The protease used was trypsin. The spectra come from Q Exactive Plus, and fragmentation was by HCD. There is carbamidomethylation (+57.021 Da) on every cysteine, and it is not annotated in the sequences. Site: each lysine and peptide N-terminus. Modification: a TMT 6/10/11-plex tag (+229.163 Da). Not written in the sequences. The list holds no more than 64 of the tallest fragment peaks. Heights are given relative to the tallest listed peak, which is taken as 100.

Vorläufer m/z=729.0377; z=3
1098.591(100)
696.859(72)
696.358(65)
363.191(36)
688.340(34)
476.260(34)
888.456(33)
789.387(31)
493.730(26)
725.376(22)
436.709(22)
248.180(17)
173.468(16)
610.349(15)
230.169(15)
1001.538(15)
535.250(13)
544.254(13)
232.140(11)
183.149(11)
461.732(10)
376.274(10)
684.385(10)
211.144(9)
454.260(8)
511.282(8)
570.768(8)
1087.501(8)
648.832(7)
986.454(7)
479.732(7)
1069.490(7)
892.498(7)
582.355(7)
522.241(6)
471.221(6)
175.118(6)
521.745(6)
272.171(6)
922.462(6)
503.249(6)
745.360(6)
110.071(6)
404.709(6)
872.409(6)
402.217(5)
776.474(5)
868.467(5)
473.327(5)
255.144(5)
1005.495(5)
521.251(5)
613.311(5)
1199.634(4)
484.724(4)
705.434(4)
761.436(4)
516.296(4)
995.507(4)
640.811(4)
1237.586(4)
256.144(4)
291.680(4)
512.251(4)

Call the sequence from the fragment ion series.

With a charge of 3+, the precursor at m/z 729.0377 amounts to 2184.091 Da as a neutral molecule.

y fragments, read from the C-terminus, starting with one water and one proton (19.018):
y1 175.118: +156.100 = R
y2 272.171: +97.053 = P
y4 476.260: +204.089 = possibly F + G
y6 688.340: +212.080 = possibly D + P
y7 789.387: +101.047 = T
y8 888.456: +99.069 = V
y9 1001.538: +113.082 = L/I
y10 1098.591: +97.053 = P
y11 1199.634: +101.043 = T
Subtract the last y ion from the whole peptide (MH+): 985.46 = a stretch of undetermined residues

From a start of one proton (1.007), the b ions read from the N-terminal end:
b2 454.260: +453.253 = possibly H + S, after taking off the terminal +229.16
b3 511.282: +57.022 = G
b4 610.349: +99.067 = V
b5 725.376: +115.027 = D
b6 872.409: +147.033 = M(+15.99)
b7 986.454: +114.045 = N
b8 1087.501: +101.047 = T

Partial sequence: {453.253}GVDM[Oxidation]NTPLVT{212.080}{204.089}PR. Mass does not tell L from I, so L stands for either.

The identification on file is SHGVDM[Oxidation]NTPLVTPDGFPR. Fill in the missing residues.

[TMT6plex]-SH weighs 453.254, for the gap of 453.253.
PD weighs 212.080, for the gap of 212.080.
GF weighs 204.090, for the gap of 204.089.
The whole peptide comes to 2184.084 Da, against 2184.091 measured.

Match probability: 0.90
Marked peaks: 110.071 [immonium H] | 175.118 [y1] | 183.149 [int PL-28] | 211.144 [int PL] | 230.169 [intact tag] | 255.144 [y2-17] | 256.144 [b3^2] | 272.171 [y2] | 363.191 [b5^2] | 402.217 [y3-17] | 436.709 [b6^2] | 454.260 [b2] | 476.260 [y4] | 484.724 [b7-18^2] | 493.730 [b7^2] | 511.282 [b3] | 535.250 [b8-18^2] | 544.254 [b8^2] | 582.355 [a4] | 610.349 [b4] | 640.811 [b10-17^2] | 648.832 [y12-17^2] | 688.340 [y6] | 725.376 [b5] | 789.387 [y7] | 872.409 [b6] | 888.456 [y8] | 986.454 [b7] | 1001.538 [y9] | 1069.490 [b8-18] | 1087.501 [b8] | 1098.591 [y10] | 1199.634 [y11]